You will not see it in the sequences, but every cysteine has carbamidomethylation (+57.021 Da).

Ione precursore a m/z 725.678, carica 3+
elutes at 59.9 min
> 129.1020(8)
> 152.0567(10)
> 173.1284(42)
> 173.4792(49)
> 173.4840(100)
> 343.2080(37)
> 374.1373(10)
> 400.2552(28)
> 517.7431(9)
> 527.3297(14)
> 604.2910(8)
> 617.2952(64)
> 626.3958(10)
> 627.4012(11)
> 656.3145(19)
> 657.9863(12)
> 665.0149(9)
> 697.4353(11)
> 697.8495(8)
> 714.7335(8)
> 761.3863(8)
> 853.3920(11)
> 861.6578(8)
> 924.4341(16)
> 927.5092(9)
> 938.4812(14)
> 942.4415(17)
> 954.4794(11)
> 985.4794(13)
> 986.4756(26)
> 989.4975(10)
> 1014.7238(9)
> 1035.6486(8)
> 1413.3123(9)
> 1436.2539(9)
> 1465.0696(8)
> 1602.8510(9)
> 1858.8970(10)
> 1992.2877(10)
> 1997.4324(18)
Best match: AFHTAQQSAPM[+15.9949]EVETMPGVK [fairly high, 90%]
Mods: oxidation on M11
Explained intensity: 27%
Cleavages seen: 5 of 19
Protein: Histidinol dehydrogenase, chloroplastic (CHLRE_02g077350v5, A0A2K3E0A8)
Location: 97-116
Taxon: Chlamydomonas reinhardtii
Precursor neutral mass: 2174.012 Da
Order not shown by the fragments: A1-Q6, Q7-A9, P10-M11, E12-V13, E14-M16, P17-K20
Ion assignments: 129.1020 -> y1-H2O | 374.1373 -> internal PM[+15.9949]E | 400.2552 -> y4 | 617.2952 -> y11²⁺ | 656.3145 -> b6 | 761.3863 -> y7 | 853.3920 -> b8-H2O | 924.4341 -> b9-H2O | 942.4415 -> b9 | 989.4975 -> y9

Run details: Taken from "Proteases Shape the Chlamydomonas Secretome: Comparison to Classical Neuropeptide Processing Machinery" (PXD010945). Organism(s): Chlamydomonas reinhardtii. Experimental condition: material: soluble secretome of mating gametes; extract: SDS-PAGE gel slice, tryptic digest. The protein sample was treated with trypsin for digestion. MS/MS on Orbitrap Fusion, fragmentation by HCD.